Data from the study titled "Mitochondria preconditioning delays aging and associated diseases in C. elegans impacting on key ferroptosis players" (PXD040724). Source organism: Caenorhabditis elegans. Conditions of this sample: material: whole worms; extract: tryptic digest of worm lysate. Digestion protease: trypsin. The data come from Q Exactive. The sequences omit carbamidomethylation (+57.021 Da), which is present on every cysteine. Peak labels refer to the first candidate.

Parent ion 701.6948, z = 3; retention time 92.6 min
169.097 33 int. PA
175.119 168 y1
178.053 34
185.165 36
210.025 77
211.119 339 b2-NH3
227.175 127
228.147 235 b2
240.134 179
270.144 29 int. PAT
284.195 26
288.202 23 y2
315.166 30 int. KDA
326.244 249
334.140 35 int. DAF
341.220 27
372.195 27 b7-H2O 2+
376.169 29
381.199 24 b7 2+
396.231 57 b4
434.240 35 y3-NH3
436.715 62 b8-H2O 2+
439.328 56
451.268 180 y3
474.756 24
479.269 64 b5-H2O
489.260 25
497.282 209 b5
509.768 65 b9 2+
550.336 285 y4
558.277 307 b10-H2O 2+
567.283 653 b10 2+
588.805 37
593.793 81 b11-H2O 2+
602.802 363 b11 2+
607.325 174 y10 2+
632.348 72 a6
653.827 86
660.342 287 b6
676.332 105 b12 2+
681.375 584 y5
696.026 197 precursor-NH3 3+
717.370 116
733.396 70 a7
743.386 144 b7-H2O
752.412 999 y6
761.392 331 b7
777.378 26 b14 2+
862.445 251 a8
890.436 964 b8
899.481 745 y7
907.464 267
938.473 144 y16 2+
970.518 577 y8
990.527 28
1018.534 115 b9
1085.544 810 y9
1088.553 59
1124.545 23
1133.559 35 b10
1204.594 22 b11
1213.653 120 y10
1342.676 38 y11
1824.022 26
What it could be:
  ARPATYTEKDAFAMVYLR | 99%
Molecular formula: C95H147N25O27S
Calculated mass: 2102.0619 Da
Mass error: +0.3 ppm
Explained intensity: 87%
From protein: Vitellogenin-2 (vit-2, P05690)
Residues: 758-775
Protein's organism: Caenorhabditis elegans
Measured neutral mass: 2102.063 Da
Residues whose order the peaks leave open: A1-R2, P3-A4